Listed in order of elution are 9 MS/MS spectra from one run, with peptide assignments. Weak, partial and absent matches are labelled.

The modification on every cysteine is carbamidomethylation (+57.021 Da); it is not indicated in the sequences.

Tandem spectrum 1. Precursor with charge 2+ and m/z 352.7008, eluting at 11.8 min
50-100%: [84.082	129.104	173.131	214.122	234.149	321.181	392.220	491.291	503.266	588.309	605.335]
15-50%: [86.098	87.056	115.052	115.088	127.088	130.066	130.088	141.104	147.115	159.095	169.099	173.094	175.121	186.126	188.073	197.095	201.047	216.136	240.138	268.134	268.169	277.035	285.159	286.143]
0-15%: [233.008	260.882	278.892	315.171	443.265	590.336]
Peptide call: VNVASSK - 0.99
Peak assignments: K-NH3 immonium = 84.082, N immonium = 87.056, y1-H2O = 129.104, y1-NH3 = 130.088, y1 = 147.115, a2 = 186.126, b2-NH3 = 197.095, b2 = 214.122, y2-H2O = 216.136, y2 = 234.149, internal NVA = 285.159, y3 = 321.181, y4 = 392.220, y5 = 491.291, y6-NH3 = 588.309, y6 = 605.335

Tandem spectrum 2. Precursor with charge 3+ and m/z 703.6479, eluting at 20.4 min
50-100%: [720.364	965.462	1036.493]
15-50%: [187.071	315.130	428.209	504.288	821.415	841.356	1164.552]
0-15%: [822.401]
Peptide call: ADAGLNNCEGAAGSTSEK[GG]SR - 0.90
Peak assignments: b2 = 187.071, b4 = 315.130, b5 = 428.209, y3 = 504.288, y5 = 720.364, y6 = 821.415, y15^2 = 841.356, y8 = 965.462, y9 = 1036.493, y11 = 1164.552

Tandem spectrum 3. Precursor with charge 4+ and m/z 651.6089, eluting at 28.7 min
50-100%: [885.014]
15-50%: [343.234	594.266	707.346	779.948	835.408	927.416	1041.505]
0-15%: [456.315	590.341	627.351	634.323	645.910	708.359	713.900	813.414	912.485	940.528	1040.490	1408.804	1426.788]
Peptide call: GQHAAEIQPLAQSHATK[GG]HKIPVK - 0.55; else GQHAAEIQPLAQSHATKHK[GG]IPVK - 0.35
Too few site-determining ions to place the modification firmly.
Peak assignments (best match): y3 = 343.234, y4 = 456.315, y15^3 = 590.341, b6 = 594.266, b7 = 707.346, y13^2 = 779.948, b8 = 835.408, y15^2 = 885.014, y16-NH3^2 = 940.528

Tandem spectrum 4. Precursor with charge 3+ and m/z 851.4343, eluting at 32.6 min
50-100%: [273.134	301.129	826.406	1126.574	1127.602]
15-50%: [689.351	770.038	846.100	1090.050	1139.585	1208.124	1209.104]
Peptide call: HYGGLTGLNKAETAAK[GG]HGEEQVK - 0.90
Peak assignments: a2 = 273.134, b2 = 301.129, y6 = 689.351, y7 = 826.406, b20^2 = 1090.050, y21^2 = 1126.574, y9 = 1139.585, y22^2 = 1208.124

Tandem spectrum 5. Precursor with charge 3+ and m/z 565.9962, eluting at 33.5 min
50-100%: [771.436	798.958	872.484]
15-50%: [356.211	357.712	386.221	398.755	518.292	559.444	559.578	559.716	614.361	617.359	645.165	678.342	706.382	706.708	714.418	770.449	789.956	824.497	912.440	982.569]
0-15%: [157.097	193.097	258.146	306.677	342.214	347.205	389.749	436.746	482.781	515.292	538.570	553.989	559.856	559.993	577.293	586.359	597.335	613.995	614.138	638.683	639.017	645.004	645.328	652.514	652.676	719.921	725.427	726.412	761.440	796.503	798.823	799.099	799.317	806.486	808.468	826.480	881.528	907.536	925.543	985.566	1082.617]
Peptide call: VGTTRVPLTGPVK[GG]EK - 0.98
Peak assignments: b2 = 157.097, b3 = 258.146, internal VK[GG] = 342.214, b7-H2O^2 = 347.205, b7^2 = 356.211, y5^2 = 357.712, y6^2 = 386.221, y7^2 = 436.746, b10-H2O^2 = 482.781, b5 = 515.292, y3 = 518.292, p-H2O^3 = 559.993, b6-NH3 = 597.335, b6 = 614.361, y4 = 617.359, y5 = 714.418, y12^2 = 719.921, y13-H2O^2 = 761.440, y13^2 = 770.449, y6 = 771.436, y14-H2O^2 = 789.956, a8 = 796.503, y14^2 = 798.958, b8-H2O = 806.486, b8 = 824.497, y7 = 872.484, b9-H2O = 907.536, b9 = 925.543, b10 = 982.569, y8 = 985.566, y9 = 1082.617

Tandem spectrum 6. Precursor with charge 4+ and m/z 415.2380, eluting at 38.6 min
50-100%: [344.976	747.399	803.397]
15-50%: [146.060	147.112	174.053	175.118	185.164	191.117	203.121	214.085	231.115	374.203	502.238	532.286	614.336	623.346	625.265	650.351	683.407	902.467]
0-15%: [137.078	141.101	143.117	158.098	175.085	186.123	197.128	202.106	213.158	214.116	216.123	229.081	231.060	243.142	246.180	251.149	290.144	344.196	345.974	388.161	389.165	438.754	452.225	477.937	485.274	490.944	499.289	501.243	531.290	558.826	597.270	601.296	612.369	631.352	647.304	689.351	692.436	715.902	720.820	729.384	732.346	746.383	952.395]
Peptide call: LGK[GG]EAGLKPFEQVK - 0.70; else LGKEAGLK[GG]PFEQVK - 0.20
Too few site-determining ions to place the modification firmly.
Peak assignments (best match): a2 = 143.117, y1 = 147.112, y4-H2O^2 = 243.142, y2 = 246.180, y6^2 = 374.203, y4-H2O = 485.274, y10^2 = 558.826, internal PFEQV = 601.296, y11-H2O^2 = 614.336, y11^2 = 623.346, y5 = 650.351, y6-H2O = 729.384, y6 = 747.399

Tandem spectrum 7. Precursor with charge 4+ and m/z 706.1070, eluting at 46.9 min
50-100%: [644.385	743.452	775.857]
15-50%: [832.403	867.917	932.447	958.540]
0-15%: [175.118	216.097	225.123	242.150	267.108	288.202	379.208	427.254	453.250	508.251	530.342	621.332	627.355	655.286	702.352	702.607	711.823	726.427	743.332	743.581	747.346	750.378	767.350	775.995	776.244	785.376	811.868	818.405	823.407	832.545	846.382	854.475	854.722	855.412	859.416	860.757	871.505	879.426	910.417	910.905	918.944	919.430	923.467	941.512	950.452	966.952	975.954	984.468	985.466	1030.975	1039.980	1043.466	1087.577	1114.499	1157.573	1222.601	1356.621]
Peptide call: IQHELEEAEERADIAESQVNK[GG]LR - 0.50; else LQHELEEAEERADIAESQVNK[GG]LR - 0.50
I/L variants: identical fragment masses.
Peak assignments (best match): y1 = 175.118, internal SQ = 216.097, b2-NH3 = 225.123, b2 = 242.150, internal HE = 267.108, y2 = 288.202, b3 = 379.208, b4 = 508.251, y3 = 530.342, b5 = 621.332, y4-NH3 = 627.355, y4 = 644.385, y5-NH3 = 726.427, y5 = 743.452, b6 = 750.378, b13-NH3^2 = 767.350, b13^2 = 775.857, b14^2 = 832.403, y6-NH3 = 854.475, y21^3 = 860.757, b15^2 = 867.917, y6 = 871.505, b7 = 879.426, b16^2 = 932.447, y7-NH3 = 941.512, b8 = 950.452, y7 = 958.540, b17-H2O^2 = 966.952, b17^2 = 975.954, b18-H2O^2 = 1030.975, b18^2 = 1039.980, y8 = 1087.577, y19^2 = 1157.573

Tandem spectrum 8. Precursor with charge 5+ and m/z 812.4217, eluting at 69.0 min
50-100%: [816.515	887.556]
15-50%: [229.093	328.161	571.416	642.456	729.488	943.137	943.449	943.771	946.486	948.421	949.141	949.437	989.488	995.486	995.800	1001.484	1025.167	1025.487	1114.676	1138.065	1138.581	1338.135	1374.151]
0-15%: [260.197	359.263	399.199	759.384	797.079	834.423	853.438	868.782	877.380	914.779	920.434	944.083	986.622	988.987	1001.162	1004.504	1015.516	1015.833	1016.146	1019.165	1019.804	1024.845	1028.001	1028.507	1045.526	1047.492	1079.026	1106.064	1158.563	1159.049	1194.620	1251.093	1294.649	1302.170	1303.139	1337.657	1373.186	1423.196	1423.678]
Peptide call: NNVASLVINKVDHSDVGEYTCKAENSVGAVASSAVLVIK - 0.90
Peak assignments: b2 = 229.093, y2 = 260.197, b3 = 328.161, y3 = 359.263, b4 = 399.199, y5 = 571.416, y6 = 642.456, y7 = 729.488, y8 = 816.515, b16^2 = 853.438, y9 = 887.556, b18^2 = 946.486, y10 = 986.622, b28^3 = 1001.162, b29^3 = 1024.845, b19^2 = 1028.001, b19^2 13C = 1028.507, y12 = 1114.676, b21^2 = 1158.563, b26^2 = 1423.196

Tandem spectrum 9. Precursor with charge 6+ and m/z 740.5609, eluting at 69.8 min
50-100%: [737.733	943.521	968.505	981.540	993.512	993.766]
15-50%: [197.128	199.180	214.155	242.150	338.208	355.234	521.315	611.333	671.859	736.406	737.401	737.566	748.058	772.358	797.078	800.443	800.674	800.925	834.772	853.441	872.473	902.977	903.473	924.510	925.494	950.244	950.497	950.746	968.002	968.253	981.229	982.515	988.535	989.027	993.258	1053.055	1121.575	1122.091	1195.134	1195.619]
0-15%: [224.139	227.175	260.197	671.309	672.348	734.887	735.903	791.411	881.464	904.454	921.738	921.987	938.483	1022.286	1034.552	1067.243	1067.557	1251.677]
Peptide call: QLLLTADDRVNPCIGGVILFHETLYEKADDGRPFPQVIK - 0.70; else QLLLTADDRVNPCIGGVILFHETLYQKADDGRPFPQVIK via the M+1 peak - 0.20
The fragments do not clearly separate these candidates.
Peak assignments (best match): a2 = 214.155, b2-H2O = 224.139, b2 = 242.150, y2 = 260.197, b3-NH3 = 338.208, b3 = 355.234, y9^2 = 521.315, b11-H2O^2 = 611.333, y12^2 = 671.859, y13^2 = 735.903, y13^2 13C = 736.406, p-H2O^6 = 737.566, p-NH3^6 = 737.733, y14-H2O^2 = 791.411, y14^2 = 800.443, b8-NH3 = 853.441, b17-H2O^2 = 902.977, b17-NH3^2 = 903.473, y16^2 = 938.483, b18^2 = 968.505, y26^3 = 981.540, y17^2 = 989.027, y28^3 = 1067.243, y19^2 = 1122.091, y20^2 = 1195.619

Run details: The sample comes from Mus musculus. Sample details: material: tibialis anterior muscle (pooled); extract: diGly (K-ε-GG) ubiquitin remnant peptide enrichment. Protease used: trypsin. Recorded with HCD fragmentation (instrument: Orbitrap Fusion Lumos).